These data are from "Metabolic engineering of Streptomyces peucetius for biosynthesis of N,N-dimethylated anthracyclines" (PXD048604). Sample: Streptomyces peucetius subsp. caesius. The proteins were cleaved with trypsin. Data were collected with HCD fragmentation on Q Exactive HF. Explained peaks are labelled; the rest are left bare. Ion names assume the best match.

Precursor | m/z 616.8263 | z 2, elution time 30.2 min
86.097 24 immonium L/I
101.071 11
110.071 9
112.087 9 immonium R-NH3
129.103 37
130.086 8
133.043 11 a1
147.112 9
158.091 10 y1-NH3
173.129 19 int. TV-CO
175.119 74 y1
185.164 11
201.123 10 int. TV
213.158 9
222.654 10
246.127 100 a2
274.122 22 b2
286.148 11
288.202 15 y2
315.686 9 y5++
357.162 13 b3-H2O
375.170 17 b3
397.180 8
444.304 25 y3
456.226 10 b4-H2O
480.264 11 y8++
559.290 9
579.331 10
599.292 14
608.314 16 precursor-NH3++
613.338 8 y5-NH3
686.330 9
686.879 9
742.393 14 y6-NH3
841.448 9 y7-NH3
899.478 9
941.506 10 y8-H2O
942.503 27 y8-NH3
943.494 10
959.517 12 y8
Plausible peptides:
1) C[+57.0215]ITVEADRLR (prob. 99%)
Modifications: carbamidomethylation on C1 | Elemental formula: C50H89N17O17S | Calculated mass: 1231.6343 Da | Error: +3.0 ppm | Intensity explained: 71% | Cleavages seen: 6 of 9 | Protein's organism: Streptomyces peucetius